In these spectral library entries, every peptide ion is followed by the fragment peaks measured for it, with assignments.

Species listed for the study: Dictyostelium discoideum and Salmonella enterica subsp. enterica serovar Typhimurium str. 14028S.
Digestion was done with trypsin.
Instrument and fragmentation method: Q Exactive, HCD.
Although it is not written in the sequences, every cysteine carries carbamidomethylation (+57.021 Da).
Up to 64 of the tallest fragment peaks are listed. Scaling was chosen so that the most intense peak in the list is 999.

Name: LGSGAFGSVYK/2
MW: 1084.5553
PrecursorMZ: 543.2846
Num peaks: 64
101.0595 82
110.0714 89
111.0438 271
119.0490 176
120.0807 398 immonium F
129.0545 506
129.0635 65 int(GA)
129.1018 384 y1-18
130.0862 277 y1-17
136.0749 348 immonium Y
143.1174 784 a2
145.0602 222 int(GS)
147.0647 234
147.1123 443 y1
171.0759 97
171.1124 720 b2
175.1185 228
184.0706 100
185.1644 172
197.1285 80
198.0866 184 int(SGA-18)
199.1801 506
200.1380 60
201.1226 80
213.1226 66
213.1585 87
215.1388 65
216.0966 84 int(SGA)
226.1180 65
227.1743 162
228.1335 157
240.1328 63 b3-18
245.1221 85
258.1436 200 b3
272.1700 63
273.1179 161 int(GSGA)
285.1557 70
310.1759 515 y2
311.2556 60
343.2069 508
358.2061 60
402.1753 60
409.2412 85 y3
449.2227 72 y9-18^2+
477.7357 216 y10-18^2+
483.1750 409
496.2706 64 y4
529.2767 61
534.7767 82 precursor-17^2+
553.2953 546 y5
660.3264 72
686.4066 138
700.3622 999 y6
729.3780 90
761.3699 176
771.3958 172 y7
828.4185 351 y8
858.4171 274
859.4354 90
874.4507 242
914.5147 244
915.4501 422 y9
954.4597 158 y10-18
972.4766 935 y10
Reliability: 0.99

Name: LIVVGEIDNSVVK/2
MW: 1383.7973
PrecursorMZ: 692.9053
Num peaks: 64
120.0804 310
129.1018 53 y1-18
130.0858 25 y1-17
136.0750 174
143.1174 34
147.1120 54 y1
171.1483 225 int(VV-28)
175.1183 46
183.1481 37
185.1640 53 int(IV-28)
199.1432 112 int(VV)
199.1794 661 a2
201.1227 34
213.1585 55 int(IV)
221.0908 88
227.1741 919 b2
235.1059 31
246.1801 49 y2
247.1062 37
256.1645 26 int(VVG)
258.1423 28
274.1173 41
281.2204 35
286.1383 36 int(VGE)
289.1533 62
292.1276 56
301.1129 37
326.2419 317 b3
331.1382 30
333.1863 189
349.1481 32
360.1904 38
368.1571 29
377.2177 34
380.2009 34
399.2214 26 int(VGEI)
432.2795 39 y4
434.2385 40
436.2209 51
460.2158 29
462.2315 31
467.1907 28
484.2148 50
494.1992 25
512.2118 52
523.2520 41
546.3215 94 y5
549.2600 48
580.2753 31
597.3003 81
661.3481 92 y6
698.2937 33
742.3705 29
759.3951 999
774.4314 106 y7
797.3658 31
814.3865 28
872.4769 39
903.4742 71 y8
929.4994 99
960.4938 514 y9
1016.5311 121
1059.5623 263 y10
1158.6304 189 y11
Reliability: 0.99

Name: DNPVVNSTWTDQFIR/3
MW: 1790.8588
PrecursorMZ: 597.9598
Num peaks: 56
119.0481 42
120.0805 277 immonium F
126.5789 51
128.1070 53
129.1014 85
130.0649 419
130.0860 43
132.0804 44
136.0751 72
143.0449 45
147.1121 64
156.1012 46
157.1612 41
159.0782 63
159.0910 999 immonium W
169.1335 336 int(PV-28)
171.0755 39
175.1184 349 y1
185.0546 224
186.6124 42
195.0391 165
197.1281 322 int(PV)
201.1223 404
202.0812 191 a2
210.0242 65
212.0659 49 b2-18
213.0495 182 b2-17
214.1174 59 int(VN)
228.1337 51
229.1172 81
230.0762 404 b2
244.0922 42 int(DQ)
288.1339 40 int(TW)
288.2022 55 y2
296.1964 92 int(PVV)
298.1395 49
310.1005 55 b3-17
327.1291 85 b3
389.1790 54 int(TWT)
409.1701 72 b4-17
426.1953 171 b4
435.2695 160 y3
474.7321 62 y7-17^2+
525.2661 88 b5
546.3021 91 y4-17
563.3269 471 y4
678.3547 488 y5
767.3798 63
779.4022 693 y6
895.4285 75
965.4808 591 y7
967.5063 288
1185.3950 56
1267.6019 49 y10
1366.6432 50
1791.9330 56
Reliability: 0.99

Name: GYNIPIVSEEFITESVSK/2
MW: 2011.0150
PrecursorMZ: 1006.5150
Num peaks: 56
129.1014 23 y1-18
136.0753 34 immonium Y
147.1121 19 y1
173.8584 26
173.8712 20
183.1135 23
183.1488 159 int(IP-28)
193.0967 286 a2
200.1387 179 int(NI-28)
206.6784 15
211.1432 169 int(IP)
221.0909 344 b2
228.1339 29 int(NI)
234.1441 72 y2
252.2452 20
278.1134 32 int(YN)
290.1130 31
305.1848 18
307.1385 117 a3
310.2104 78 int(PIV)
335.1339 999 b3
342.1777 20
397.2401 23 int(PIVS)
403.1948 79
418.2653 24
420.2213 214 a4
448.2168 106 b4
531.3486 39
549.2820 39 y5
606.2698 25
611.2724 16
650.3346 157 y6
655.3266 72 int(PIVSEE)
757.4191 22 b7
763.4089 84 y7
782.9034 79 y14^2+
802.3920 104
887.4745 27 y16-18^2+
910.4839 90 y8
915.4658 78
917.3955 24
1016.5137 34
1039.5140 76 y9
1127.5565 27
1168.5520 19 y10
1175.5889 73
1201.5250 21
1255.6057 232 y11
1256.5914 27
1288.6667 80
1354.6653 145 y12
1467.7297 37 y13
1501.7789 68
1546.7898 22 y14-18
1564.8087 667 y14
1882.8668 20
Reliability: 0.99